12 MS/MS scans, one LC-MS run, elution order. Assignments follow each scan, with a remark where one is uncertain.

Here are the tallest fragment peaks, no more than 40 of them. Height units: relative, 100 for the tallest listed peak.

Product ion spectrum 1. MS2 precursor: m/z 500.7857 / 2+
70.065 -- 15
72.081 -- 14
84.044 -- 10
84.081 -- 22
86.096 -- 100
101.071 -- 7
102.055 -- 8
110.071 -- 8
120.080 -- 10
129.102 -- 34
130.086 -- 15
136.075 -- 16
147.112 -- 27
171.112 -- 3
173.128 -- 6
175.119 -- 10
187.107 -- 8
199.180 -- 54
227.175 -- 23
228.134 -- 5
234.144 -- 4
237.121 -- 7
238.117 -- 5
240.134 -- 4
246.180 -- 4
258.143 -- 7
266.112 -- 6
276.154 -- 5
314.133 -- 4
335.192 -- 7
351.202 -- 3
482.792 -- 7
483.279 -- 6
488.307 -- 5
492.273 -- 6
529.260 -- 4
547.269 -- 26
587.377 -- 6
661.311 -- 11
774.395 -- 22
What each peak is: -
Match: no peptide assigned

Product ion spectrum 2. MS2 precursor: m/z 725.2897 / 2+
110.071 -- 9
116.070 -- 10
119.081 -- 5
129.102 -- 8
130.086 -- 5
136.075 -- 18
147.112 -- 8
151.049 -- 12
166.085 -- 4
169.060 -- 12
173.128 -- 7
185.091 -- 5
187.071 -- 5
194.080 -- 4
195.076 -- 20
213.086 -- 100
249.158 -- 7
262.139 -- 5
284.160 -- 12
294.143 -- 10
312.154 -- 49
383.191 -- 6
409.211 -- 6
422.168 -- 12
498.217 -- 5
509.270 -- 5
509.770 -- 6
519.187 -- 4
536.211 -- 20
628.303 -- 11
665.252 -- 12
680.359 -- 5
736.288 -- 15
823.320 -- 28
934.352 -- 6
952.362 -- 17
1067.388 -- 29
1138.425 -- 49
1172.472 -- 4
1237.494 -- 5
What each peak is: -
Match: unknown

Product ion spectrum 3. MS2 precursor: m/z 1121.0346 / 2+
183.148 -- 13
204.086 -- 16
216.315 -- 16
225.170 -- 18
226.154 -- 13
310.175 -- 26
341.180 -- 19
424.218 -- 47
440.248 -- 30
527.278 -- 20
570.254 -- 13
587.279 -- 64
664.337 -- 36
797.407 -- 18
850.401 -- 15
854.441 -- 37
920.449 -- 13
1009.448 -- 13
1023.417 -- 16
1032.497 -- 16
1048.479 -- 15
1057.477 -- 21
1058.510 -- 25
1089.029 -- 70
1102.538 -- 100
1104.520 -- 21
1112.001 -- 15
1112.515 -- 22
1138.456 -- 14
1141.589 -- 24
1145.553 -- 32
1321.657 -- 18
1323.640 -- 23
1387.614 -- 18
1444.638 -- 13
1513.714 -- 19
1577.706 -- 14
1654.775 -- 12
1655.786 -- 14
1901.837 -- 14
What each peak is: 310.18 -> y2 +YK, 424.22 -> y3 +N, 587.28 -> y4 +Y, 797.41 -> y6 +PI, 854.44 -> y7 +G, 1058.51 -> y9 +GF, 1145.55 -> y10 +S, 1577.71 -> y14, 226.15 -> b2 +KP, 341.18 -> b3 +D, 440.25 -> b4 +V, 527.28 -> b5 +S, 664.34 -> b6 +H, 850.40 -> b8 +GE, 1387.61 -> b13, 1444.64 -> b14 +G, 1654.78 -> b16 +PI, 570.25 -> y4-17, 1513.71 -> y14-64, 1048.48 -> y19-17(2+), 1032.50 -> b10-64, 1089.03 -> precursor-64(2+), 1112.52 -> precursor-17(2+), 1655.79 -> b16 13C
Match: KPDVSHGEM[+15.9949]VSGFGPIYNYK
Probability: 0.99
From protein: C4b-binding protein alpha chain (C4BPA, P04003)
Order taken from the database: K1-P2, G7-E8, M9-V10, G12-F13, P15-I16, Y19-K20

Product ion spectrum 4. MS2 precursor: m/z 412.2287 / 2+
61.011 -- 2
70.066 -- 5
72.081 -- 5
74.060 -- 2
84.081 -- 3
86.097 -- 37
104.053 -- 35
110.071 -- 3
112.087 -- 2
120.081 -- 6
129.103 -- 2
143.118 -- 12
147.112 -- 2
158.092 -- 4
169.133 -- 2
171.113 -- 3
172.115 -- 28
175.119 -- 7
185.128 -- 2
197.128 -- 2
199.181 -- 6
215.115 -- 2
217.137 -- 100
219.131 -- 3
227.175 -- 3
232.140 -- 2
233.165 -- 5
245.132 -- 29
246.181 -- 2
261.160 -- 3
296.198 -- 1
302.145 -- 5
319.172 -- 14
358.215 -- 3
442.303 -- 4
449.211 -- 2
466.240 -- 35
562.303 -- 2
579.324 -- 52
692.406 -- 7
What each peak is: 175.12 -> y1 +R, 232.14 -> y2 +G, 319.17 -> y3 +S, 466.24 -> y4 +F, 579.32 -> y5 +L, 692.41 -> y6 +L, 245.13 -> b2 +ML, 358.22 -> b3 +L, 158.09 -> y1-17, 215.12 -> y2-17, 302.15 -> y3-17, 449.21 -> y4-17, 562.30 -> y5-17, 217.14 -> a2, 199.18 -> int LL-28, 227.18 -> int LL, 233.17 -> int LF-28, 261.16 -> int LF, 86.10 -> imm. L/I, 104.05 -> imm. M, 112.09 -> imm. R-17, 120.08 -> imm. F
Match: MLLFSGR
Probability: 0.99
From protein: Matrix metalloproteinase-9 (MMP9, P14780)
Order taken from the database: none

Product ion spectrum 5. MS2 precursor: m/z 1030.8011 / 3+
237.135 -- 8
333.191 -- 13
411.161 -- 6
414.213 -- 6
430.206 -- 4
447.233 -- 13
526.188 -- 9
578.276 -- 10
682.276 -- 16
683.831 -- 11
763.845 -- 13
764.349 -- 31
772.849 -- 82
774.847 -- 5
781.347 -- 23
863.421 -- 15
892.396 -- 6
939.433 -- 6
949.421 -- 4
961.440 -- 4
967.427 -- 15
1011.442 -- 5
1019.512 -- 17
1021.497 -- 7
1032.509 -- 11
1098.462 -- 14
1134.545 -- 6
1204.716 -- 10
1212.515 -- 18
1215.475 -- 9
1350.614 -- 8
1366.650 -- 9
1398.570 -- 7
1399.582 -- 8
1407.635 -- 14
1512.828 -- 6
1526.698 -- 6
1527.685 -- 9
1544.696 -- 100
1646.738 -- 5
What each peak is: 1366.65 -> y12, 683.83 -> y12(2+), 1215.48 -> b10, 578.28 -> y10-17(2+)
Match: GEFYSENHHNPPPFAPPVMEFPAAHDR
Probability: 0.60

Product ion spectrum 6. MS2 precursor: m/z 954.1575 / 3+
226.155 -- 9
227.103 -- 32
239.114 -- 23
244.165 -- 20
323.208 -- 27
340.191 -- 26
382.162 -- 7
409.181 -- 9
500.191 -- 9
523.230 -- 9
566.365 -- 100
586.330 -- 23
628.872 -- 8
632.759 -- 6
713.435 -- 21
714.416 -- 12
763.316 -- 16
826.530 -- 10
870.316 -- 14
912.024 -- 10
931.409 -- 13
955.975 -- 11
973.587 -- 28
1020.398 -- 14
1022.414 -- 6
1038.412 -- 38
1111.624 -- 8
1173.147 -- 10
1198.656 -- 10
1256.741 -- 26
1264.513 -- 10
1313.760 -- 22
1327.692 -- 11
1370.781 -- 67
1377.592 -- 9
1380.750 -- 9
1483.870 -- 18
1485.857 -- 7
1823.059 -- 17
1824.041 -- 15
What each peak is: -
Match: none found

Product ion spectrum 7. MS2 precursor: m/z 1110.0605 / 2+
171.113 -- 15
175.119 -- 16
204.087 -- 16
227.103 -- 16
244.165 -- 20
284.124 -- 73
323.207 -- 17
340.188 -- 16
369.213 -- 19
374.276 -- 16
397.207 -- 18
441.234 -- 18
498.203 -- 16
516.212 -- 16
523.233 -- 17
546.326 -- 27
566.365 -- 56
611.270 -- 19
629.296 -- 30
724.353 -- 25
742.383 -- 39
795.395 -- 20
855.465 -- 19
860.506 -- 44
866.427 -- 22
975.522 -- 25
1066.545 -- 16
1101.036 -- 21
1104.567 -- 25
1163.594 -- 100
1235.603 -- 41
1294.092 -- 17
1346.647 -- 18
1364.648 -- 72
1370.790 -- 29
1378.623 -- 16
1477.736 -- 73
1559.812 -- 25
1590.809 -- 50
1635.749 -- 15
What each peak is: 374.28 -> y3 +KVK, 546.33 -> y5 +GD, 860.51 -> y7 +WK, 975.52 -> y8 +D, 1104.57 -> y9 +E, 1235.60 -> y10 +M, 1364.65 -> y11 +E, 1477.74 -> y12 +I, 1590.81 -> y13 +L, 516.21 -> b5, 629.30 -> b6 +L, 742.38 -> b7 +L, 855.47 -> b8 +I, 1346.65 -> y11-18, 498.20 -> b5-18, 1101.04 -> precursor-18(2+), 441.23 -> int PTEL
Match: MGPTELLIEMEDWKGDKVK
Probability: 0.99
From protein: Fibrinogen beta chain (FGB, P02675)
Order taken from the database: M1-E5, W13-K14, G15-D16, K17-K19

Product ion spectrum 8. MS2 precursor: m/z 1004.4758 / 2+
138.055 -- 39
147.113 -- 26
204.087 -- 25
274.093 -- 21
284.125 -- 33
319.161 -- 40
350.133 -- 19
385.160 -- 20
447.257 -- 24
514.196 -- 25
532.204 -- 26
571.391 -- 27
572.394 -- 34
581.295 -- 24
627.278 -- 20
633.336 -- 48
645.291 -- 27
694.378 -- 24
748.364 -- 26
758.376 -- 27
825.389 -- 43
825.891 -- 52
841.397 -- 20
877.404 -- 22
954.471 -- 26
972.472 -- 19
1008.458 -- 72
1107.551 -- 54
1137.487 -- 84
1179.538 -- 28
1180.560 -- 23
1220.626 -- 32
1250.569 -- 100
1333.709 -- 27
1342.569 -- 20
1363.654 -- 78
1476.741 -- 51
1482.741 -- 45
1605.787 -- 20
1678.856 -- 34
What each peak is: 147.11 -> y1 +K, 319.16 -> y3 +GD, 447.26 -> y4 +K, 633.34 -> y5 +W, 748.36 -> y6 +D, 877.40 -> y7 +E, 1137.49 -> y9 +EM, 1250.57 -> y10 +I, 1363.65 -> y11 +L, 1476.74 -> y12 +L, 1605.79 -> y13 +E, 532.20 -> b5, 645.29 -> b6 +L, 758.38 -> b7 +L, 514.20 -> b5-18, 581.30 -> b6-64, 627.28 -> b6-18, 694.38 -> b7-64, 972.47 -> precursor-64(2+)
Match: M[+15.9949]GPTELLIEMEDWKGDK
Probability: 0.99
From protein: Fibrinogen beta chain (FGB, P02675)
Order taken from the database: M1-T4, E9-M10, G15-D16

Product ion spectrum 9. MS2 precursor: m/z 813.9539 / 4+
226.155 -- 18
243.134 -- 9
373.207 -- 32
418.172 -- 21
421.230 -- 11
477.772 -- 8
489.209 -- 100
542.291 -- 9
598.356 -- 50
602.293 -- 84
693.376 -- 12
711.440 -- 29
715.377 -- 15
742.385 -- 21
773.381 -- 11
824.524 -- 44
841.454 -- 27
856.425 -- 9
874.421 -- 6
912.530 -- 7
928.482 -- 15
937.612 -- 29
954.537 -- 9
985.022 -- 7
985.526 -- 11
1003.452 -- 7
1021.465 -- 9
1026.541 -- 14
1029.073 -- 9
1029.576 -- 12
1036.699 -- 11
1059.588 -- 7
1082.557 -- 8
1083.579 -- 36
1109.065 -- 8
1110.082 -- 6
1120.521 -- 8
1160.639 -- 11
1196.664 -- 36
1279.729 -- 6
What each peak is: 373.21 -> y3 +PEK, 598.36 -> y5 +PK, 711.44 -> y6 +L, 824.52 -> y7 +I, 937.61 -> y8 +L, 1029.07 -> y18(2+), 742.39 -> b7, 841.45 -> b8 +V, 421.23 -> b8(2+), 954.54 -> b9 +L, 477.77 -> b9(2+), 1083.58 -> b10 +E, 542.29 -> b10(2+), 1196.66 -> b11 +L, 928.48 -> b17(2+), 985.02 -> b18(2+) +I, 1109.07 -> b20(2+) +TM[+15.9949], 1026.54 -> b19-18(2+), 226.16 -> int PK, 243.13 -> int LE, 985.53 -> b18(2+) 13C, 1029.58 -> y18(2+) 13C
Match: RVAEGTQVLELPFKGDDITM[+15.9949]VLILPKPEK
Probability: 0.90
From protein: Antithrombin-III (SERPINC1, P01008)
Order taken from the database: R1-Q7, P12-D17, T19-M20, P25-K26, P27-K29

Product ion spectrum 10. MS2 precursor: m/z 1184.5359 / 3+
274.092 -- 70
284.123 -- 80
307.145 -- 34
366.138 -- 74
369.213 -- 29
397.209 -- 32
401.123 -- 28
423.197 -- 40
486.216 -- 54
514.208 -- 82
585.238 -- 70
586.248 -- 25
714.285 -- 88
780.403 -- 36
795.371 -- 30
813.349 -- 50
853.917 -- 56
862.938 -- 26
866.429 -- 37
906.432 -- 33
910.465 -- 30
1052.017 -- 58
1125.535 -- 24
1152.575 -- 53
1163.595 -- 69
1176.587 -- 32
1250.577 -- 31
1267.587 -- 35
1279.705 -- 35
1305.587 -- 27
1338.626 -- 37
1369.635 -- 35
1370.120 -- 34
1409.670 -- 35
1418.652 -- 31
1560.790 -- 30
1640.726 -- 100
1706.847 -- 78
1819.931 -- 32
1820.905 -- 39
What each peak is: -
Match: no peptide assigned

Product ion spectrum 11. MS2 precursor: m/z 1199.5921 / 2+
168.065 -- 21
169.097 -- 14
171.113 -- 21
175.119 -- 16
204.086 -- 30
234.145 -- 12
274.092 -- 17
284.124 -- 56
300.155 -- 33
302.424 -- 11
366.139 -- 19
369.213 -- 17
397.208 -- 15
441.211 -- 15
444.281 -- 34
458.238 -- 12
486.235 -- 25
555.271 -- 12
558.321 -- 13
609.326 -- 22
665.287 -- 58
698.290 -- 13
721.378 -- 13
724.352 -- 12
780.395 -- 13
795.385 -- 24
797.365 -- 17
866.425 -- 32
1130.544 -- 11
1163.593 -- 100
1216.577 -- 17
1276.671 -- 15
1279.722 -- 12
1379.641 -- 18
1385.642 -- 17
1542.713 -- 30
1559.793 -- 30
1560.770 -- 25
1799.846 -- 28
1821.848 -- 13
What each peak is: 444.28 -> y4, 558.32 -> y5 +N, 721.38 -> y6 +Y, 1216.58 -> y11, 1379.64 -> y12 +Y, 1542.71 -> y13 +Y, 1799.85 -> y16 +GSI, 171.11 -> b2 +GL, 300.16 -> b3 +E, 486.24 -> b4 +W, 866.43 -> y7-18, 458.24 -> a4
Match: GLEWIGSIYYSGSTYYNPSLK
Probability: 0.99
From protein: Immunoglobulin heavy variable 4-39 (IGHV4-39, P01824)
Order taken from the database: G1-L2, G6-I8, S11-Y15, P18-K21

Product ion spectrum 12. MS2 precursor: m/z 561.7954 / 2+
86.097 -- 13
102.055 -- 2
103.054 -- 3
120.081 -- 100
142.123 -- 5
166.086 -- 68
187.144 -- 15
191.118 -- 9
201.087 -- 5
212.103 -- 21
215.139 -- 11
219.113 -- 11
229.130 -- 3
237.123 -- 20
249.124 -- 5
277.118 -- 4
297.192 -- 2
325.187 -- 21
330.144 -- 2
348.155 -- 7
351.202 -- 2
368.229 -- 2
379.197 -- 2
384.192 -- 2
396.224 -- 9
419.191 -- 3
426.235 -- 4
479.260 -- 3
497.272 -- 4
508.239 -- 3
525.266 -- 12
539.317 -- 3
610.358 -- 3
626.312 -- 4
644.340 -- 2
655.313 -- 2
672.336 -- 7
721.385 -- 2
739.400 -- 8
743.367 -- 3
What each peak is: 325.19 -> b3 +NLP, 396.22 -> b4 +A, 379.20 -> b4-17, 297.19 -> a3, 368.23 -> a4, 86.10 -> imm. L/I
Match: NLPALNGHMR
Probability: 0.60

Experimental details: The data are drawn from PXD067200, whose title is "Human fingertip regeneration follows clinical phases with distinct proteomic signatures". Source organism: Homo sapiens. Recorded for this sample: material: wound fluid; clinical group: fingertip amputation wound; treatment: silicone finger cap. Digestion was done with trypsin. Data were collected on Q Exactive HF.